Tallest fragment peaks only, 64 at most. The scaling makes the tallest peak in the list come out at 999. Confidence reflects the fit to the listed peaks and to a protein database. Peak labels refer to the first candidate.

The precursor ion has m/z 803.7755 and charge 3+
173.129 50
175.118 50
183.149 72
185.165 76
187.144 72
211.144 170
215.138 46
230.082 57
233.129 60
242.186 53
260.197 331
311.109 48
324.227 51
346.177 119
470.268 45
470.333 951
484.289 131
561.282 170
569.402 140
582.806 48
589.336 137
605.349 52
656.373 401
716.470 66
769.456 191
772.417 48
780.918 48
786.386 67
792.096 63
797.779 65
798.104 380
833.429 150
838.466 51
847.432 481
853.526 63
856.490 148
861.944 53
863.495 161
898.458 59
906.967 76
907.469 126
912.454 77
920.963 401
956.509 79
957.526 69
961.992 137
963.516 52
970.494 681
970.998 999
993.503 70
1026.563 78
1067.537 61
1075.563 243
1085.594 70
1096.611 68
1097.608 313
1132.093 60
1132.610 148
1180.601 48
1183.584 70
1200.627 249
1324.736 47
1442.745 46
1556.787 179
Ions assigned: int. PL-CO = 183.15; y3(2+) = 187.14; int. PL = 211.14; y2-H2O = 242.19; y2 = 260.20; int. PLL = 324.23; b9-H2O(2+) = 470.27; y4 = 470.33; y8(2+) = 484.29; y5 = 569.40; y10(2+) = 605.35; b6 = 656.37; y6 = 716.47; b7 = 769.46; precursor-H2O(3+) = 797.78; precursor-NH3(3+) = 798.10; b15(2+) = 847.43; y7 = 853.53; b8 = 856.49; b16-NH3(2+) = 912.45; b16(2+) = 920.96; b9 = 957.53; b17-NH3(2+) = 961.99; b17(2+) = 970.49; b17(2+) isotope = 971.00; b19(2+) = 1075.56; b10 = 1085.59; y9 = 1096.61; b11-NH3 = 1183.58; b11 = 1200.63; y11 = 1324.74; b13 = 1442.75; b14 = 1556.79
Peptide matches:
#1 RLISADLSTQDLENHFVPLLK [99%]
Modifications: none
Formula: C108H177N29O33
Calculated mass: 2408.3064 Da
Error: -0.7 ppm
Intensity explained: 73%
Neutral mass: 2408.305 Da
Cleavage: one end was not made by the enzyme

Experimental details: Source organism: Nematostella vectensis. The enzyme used for digestion was trypsin. Spectra were recorded on Q Exactive using HCD fragmentation.